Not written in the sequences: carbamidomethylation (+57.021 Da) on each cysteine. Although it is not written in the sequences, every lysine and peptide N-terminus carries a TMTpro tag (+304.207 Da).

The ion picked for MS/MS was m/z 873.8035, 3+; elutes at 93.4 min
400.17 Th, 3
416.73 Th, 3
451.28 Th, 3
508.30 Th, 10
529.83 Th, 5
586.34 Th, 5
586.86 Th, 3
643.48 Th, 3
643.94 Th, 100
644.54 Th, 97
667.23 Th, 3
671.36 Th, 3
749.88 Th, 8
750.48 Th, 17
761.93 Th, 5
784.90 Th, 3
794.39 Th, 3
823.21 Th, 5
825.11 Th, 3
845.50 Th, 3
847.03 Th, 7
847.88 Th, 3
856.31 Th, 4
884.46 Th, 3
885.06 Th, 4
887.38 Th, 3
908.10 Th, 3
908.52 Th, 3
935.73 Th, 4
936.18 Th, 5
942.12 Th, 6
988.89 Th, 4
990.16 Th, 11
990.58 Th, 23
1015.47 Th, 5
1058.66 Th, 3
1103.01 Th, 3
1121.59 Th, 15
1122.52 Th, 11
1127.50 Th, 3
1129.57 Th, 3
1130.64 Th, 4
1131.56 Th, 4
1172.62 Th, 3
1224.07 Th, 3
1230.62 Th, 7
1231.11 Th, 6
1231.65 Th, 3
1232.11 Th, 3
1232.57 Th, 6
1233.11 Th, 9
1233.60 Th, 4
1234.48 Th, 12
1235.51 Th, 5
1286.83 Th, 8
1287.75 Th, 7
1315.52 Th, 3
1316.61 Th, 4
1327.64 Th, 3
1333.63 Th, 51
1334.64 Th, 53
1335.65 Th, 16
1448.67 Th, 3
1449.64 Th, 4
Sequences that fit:
  ERIELLLDPDSFNEVEQLR [0.90]
Mods: only the fixed ones
Elemental formula: C109[13C]7H188N28[15N]2O38
Calculated monoisotopic mass: 2618.3876 Da
Mass error: +0.4 ppm
Matched intensity: 59%
Cleavages seen: 7 of 18
Taxon: Streptomyces formicae
Order not fixed by the main ion series: E1-R2, I3-E4, P9-D10, S11-E14, V15-R19
Peak identities: 644.54 = y5, 1121.59 = y9, 1333.63 = y11, 1448.67 = y12, 1015.47 = y17++, 416.73 = b4++, 1058.66 = b6, 529.83 = b6++, 1286.83 = b8, 643.94 = b8++, 749.88 = b10++, 1316.61 = y11-NH3, 1122.52 = y9 13C, 1287.75 = b8 13C, 1334.64 = y11 13C

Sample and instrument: Sample from Streptomyces formicae. Recorded for this sample: material: whole-cell biomass; medium: SFM agar; time: 5 days growth. Enzymatic digestion was performed using trypsin. The instrument was Orbitrap Eclipse, and the fragmentation method was CID. Low-resolution MS/MS; allow 0.5 m/z on fragment masses.